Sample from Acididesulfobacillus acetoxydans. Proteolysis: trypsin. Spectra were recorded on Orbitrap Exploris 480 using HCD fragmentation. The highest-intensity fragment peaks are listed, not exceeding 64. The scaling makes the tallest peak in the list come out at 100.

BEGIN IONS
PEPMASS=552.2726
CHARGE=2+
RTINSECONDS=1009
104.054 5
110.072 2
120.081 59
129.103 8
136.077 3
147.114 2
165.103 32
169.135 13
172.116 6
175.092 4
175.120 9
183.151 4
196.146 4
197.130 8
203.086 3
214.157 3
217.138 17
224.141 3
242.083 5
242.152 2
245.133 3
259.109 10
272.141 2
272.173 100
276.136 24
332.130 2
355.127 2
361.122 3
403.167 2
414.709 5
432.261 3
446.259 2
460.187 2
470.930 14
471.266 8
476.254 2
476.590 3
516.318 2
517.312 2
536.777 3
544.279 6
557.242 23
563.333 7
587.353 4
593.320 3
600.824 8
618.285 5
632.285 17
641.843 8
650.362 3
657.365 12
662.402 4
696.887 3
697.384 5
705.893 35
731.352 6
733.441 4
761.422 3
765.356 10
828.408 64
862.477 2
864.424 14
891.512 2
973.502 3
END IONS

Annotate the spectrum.
ion	m/z
y_1	175.120
y_2	272.173
y_6	632.285
y_7	731.352
y_8	828.408
y_8++	414.709
b_2	276.136
b_2-NH3	259.109
PV-CO internal	169.135
PV internal	197.130
GGMD internal	361.122
PVGGMD internal	557.242
imm(M)	104.054
imm(F)	120.081

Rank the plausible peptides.
- FQPVGGMDPR - confident, 99%
Looks chimeric with: MAEAIAAGIQK/2 at m/z 551.80, with y_1 147.114, b_2 203.086, b_3 332.130, b_4 403.167, y_5 516.318, y_6 587.353